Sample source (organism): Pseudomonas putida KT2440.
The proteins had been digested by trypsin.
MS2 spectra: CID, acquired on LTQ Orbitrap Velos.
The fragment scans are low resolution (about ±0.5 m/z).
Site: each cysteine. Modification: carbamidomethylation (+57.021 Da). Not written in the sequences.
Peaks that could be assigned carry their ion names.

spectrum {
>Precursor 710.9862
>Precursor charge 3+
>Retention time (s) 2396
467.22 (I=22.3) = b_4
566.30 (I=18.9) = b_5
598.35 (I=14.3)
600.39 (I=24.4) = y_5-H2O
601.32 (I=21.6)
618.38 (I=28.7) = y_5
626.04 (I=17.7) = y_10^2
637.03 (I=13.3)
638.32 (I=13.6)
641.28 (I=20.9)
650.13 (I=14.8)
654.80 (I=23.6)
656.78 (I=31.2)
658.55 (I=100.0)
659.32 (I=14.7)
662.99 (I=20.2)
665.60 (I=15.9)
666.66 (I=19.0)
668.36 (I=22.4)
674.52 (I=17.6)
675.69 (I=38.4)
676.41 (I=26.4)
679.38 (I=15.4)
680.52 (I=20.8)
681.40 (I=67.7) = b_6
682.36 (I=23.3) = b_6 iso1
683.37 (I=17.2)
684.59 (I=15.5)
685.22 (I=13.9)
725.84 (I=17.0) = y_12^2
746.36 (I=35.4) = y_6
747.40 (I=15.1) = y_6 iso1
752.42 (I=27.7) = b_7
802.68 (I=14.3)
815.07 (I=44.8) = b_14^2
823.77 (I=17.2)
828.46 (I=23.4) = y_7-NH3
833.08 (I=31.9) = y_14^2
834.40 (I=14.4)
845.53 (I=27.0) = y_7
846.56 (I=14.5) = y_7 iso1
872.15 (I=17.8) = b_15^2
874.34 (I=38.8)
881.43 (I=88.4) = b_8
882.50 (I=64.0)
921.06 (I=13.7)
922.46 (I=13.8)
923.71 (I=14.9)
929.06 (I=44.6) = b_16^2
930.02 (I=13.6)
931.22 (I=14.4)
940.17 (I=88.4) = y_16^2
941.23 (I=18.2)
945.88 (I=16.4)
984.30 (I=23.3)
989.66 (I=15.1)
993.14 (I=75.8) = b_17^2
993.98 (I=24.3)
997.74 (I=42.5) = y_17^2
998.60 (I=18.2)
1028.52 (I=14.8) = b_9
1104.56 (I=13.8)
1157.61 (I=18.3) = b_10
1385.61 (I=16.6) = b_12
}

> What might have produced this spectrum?
#1 HDDVVDAEFEEVKDNNKQ (99%)

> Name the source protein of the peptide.
Chaperone protein DnaK (dnaK, Q88DU2), residues 624 to 641.

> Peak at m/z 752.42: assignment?
m/z 752.42 corresponds to b_7, i.e. the first 7 residues (HDDVVDA), charge 1+.